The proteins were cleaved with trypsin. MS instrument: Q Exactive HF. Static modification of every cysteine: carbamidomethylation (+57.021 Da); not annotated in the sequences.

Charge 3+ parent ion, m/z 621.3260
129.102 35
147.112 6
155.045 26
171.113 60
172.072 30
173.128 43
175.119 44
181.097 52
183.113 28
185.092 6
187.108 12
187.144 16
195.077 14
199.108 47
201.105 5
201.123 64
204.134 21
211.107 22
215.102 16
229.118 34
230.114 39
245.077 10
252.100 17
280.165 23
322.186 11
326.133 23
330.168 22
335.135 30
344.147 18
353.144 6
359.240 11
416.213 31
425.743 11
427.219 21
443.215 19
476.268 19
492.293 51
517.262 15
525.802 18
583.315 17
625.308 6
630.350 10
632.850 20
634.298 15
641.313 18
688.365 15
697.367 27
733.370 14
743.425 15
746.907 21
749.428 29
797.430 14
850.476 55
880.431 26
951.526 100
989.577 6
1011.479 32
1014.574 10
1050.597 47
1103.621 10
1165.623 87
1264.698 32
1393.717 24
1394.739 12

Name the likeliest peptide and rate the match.
GNPTVEVDVTTEKGLFR, confident

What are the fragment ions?
  155.045 b2-NH3
  171.113 int. GL
  172.072 b2
  173.128 int. TV-CO
  175.119 y1
  181.097 int. PT-H2O
  183.113 int. TV-H2O
  187.108 int. VD-CO
  199.108 int. PT
  201.123 int. TV
  211.107 int. VE-H2O
  215.102 int. VD
  229.118 int. VE
  252.100 b3-NH3
  322.186 y2
  326.133 int. EVD-H2O
  330.168 int. TVE
  344.147 int. EVD
  353.144 b4-NH3
  416.213 int. TEKG
  425.743 y7^2
  427.219 int. PTVE
  443.215 int. VEVD
  476.268 y8^2
  492.293 y4
  525.802 y9^2
  583.315 y10^2
  632.850 y11^2
  641.313 int. PTVEVD
  688.365 y12-H2O^2
  697.367 y12^2
  746.907 y13^2
  749.428 y6
  797.430 y14^2
  850.476 y7
  951.526 y8
  1050.597 y9
  1165.623 y10
  1264.698 y11
  1393.717 y12

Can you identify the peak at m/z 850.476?
m/z 850.476, ion y7, the last 7 residues (TEKGLFR), charge 1+.

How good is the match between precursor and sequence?
We calculate m/z 621.3267, so the error is -1.1 ppm.

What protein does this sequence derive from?
Enolase (DPMN_159151, A0A9D4IQG2), residues 16 to 32.